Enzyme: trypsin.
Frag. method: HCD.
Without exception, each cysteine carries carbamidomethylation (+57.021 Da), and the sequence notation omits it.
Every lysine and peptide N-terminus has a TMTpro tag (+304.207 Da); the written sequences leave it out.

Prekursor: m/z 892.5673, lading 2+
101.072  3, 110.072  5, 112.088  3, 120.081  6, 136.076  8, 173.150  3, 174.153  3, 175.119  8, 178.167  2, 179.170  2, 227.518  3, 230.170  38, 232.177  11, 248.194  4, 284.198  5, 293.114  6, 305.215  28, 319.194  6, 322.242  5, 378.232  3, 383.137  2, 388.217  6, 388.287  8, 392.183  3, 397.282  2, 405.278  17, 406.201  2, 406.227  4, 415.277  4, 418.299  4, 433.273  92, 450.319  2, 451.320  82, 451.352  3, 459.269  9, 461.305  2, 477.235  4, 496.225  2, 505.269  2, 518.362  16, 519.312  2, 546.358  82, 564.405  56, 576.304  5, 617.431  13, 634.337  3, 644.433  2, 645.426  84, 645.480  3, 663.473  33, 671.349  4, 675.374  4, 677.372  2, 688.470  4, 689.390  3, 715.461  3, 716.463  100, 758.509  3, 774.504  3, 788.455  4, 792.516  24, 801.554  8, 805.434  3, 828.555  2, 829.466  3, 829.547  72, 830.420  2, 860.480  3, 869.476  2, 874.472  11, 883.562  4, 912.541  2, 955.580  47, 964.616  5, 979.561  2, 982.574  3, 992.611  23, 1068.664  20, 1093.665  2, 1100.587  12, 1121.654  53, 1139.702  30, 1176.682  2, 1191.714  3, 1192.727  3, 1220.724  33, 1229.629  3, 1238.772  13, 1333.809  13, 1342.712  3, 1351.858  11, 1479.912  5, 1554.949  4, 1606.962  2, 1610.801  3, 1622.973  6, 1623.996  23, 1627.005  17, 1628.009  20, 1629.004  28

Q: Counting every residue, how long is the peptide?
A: The peptide has 10 residues.

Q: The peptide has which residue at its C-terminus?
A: It is lysine (K).

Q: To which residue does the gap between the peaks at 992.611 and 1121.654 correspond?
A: Gap 129.043: glutamate (E), residue mass 129.043.

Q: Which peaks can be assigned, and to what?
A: 451.320 y1 | 564.405 y2 | 663.473 y3 | 792.516 y4 | 955.580 y5 | 1068.664 y6 | 1139.702 y7 | 1238.772 y8 | 1351.858 y9 | 433.273 b1 | 546.358 b2 | 645.426 b3 | 716.463 b4 | 829.547 b5 | 992.611 b6 | 1121.654 b7 | 1220.724 b8 | 1333.809 b9 | 774.504 y4-H2O | 405.278 a1 | 518.362 a2 | 617.431 a3 | 688.470 a4 | 801.554 a5 | 964.616 a6 | 1093.665 a7 | 1192.727 a8 | 883.562 precursor-H2O²⁺ | 284.198 LVA internal | 293.114 YE internal | 392.183 YEV internal | 397.282 LVAI internal | 406.201 IYE internal | 477.235 AIYE internal | 505.269 IYEV internal | 101.072 Q immonium | 136.076 Y immonium | 305.215 whole tag

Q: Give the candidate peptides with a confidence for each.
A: QLVAIYEVLK (prob. 0.99)